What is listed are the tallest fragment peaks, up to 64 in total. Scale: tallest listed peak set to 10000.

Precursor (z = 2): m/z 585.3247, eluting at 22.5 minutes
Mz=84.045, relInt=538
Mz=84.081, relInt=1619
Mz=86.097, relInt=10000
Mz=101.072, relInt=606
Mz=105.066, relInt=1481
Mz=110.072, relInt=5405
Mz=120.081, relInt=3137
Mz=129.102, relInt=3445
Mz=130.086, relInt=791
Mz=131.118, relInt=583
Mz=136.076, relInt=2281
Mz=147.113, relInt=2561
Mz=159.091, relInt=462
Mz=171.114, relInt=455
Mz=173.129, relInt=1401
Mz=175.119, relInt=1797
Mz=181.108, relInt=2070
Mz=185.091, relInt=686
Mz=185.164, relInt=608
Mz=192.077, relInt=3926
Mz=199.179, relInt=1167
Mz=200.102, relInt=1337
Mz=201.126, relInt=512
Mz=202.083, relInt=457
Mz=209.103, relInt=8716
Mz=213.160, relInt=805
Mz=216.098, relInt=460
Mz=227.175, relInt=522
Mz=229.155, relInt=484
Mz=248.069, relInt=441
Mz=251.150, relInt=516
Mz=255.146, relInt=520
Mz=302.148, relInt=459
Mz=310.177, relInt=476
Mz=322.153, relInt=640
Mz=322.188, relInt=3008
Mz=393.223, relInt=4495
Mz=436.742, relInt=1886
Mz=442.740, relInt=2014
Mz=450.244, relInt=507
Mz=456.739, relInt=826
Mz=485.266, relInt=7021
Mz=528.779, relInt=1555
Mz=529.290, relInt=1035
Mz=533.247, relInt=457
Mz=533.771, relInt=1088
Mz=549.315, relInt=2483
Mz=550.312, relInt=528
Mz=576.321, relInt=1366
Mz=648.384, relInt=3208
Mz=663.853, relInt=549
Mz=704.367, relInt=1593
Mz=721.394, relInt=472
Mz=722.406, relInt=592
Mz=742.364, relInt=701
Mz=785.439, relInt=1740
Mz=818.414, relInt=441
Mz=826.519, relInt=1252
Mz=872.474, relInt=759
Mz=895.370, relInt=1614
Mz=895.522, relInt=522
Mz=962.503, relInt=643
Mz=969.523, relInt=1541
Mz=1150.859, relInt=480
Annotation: 175.119 y1 | 322.188 y2 | 450.244 y3 | 549.315 y4 | 648.384 y5 | 785.439 y6 | 393.223 y6 2+ | 872.474 y7 | 436.742 y7 2+ | 969.523 y8 | 485.266 y8 2+ | 528.779 y9 2+ | 201.126 b2 | 173.129 a2 | 576.321 p-H2O 2+ | 185.091 SP internal | 322.153 PSH internal | 84.045 Imm-Q-NH3 | 86.097 Imm-L/I | 101.072 Imm-Q | 110.072 Imm-H | 120.081 Imm-F
Rank 1: LSPSHVVQFR
Posterior probability: 99%
PTMs: none
Chemical formula: C53H84N16O14
Theoretical neutral mass: 1168.6353 Da
Share of listed intensity explained: 51%
Bonds covered: 9 of 9
Protein: Polynucleotide 5'-hydroxyl-kinase NOL9 (NOL9, Q5SY16)
Residues: 426-435
Species: Homo sapiens

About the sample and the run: Species of origin: Homo sapiens. The peptide ions were fragmented by HCD.